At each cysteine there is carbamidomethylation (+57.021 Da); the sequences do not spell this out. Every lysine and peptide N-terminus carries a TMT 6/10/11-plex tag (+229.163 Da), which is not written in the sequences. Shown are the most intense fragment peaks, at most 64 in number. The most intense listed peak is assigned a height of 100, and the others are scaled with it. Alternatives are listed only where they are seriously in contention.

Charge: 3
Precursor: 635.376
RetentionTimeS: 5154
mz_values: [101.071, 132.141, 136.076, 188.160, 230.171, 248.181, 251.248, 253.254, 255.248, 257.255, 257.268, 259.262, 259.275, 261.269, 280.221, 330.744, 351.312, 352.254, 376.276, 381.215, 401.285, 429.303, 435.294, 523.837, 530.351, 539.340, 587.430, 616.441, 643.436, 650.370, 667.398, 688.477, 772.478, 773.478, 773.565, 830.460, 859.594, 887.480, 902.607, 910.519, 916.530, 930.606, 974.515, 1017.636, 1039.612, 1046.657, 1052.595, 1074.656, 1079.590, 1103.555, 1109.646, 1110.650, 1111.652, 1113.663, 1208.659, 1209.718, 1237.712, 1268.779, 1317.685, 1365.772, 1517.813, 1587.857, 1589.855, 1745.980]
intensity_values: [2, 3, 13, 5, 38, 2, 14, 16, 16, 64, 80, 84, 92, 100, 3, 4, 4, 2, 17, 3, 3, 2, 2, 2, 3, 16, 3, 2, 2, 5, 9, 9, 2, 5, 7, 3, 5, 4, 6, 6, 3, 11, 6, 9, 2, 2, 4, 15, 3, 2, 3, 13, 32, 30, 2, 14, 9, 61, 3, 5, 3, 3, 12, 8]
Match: KTLESGYQYK [0.99]
Modified residues: only the fixed ones; Explained intensity: 23%; Source protein: Epimerase family protein SDR39U1 (MGAL_10B027931, A0A8B6BJ87); Residues: 273-282; Taxon: Mytilus galloprovincialis; Neutral mass: 1903.106 Da; Stretches of unproven order: none
Peak labels: 101.071 [Q immonium]; 136.076 [Y immonium]; 230.171 [intact tag]; 376.276 [y1]; 401.285 [b3 2+]; 539.340 [y2]; 587.430 [b1]; 650.370 [y3-NH3]; 667.398 [y3]; 688.477 [b2]; 773.565 [a3]; 830.460 [y4]; 887.480 [y5]; 902.607 [a4]; 930.606 [b4]; 974.515 [y6]; 1017.636 [b5]; 1046.657 [a6]; 1074.656 [b6]; 1103.555 [y7]; 1209.718 [a7]; 1237.712 [b7]; 1317.685 [y9]; 1365.772 [b8]

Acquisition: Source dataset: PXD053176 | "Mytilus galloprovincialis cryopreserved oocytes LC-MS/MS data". The sample material stems from Mytilus galloprovincialis. The sample: material: oocytes; multiplexed conditions: seawater control, DMSO 1.5 M, ethylene glycol 1.5 M, each cryoprotectant with flash freezing or monitored slow freezing; fraction: 6. Enzyme: trypsin. Measured on LTQ Orbitrap Elite.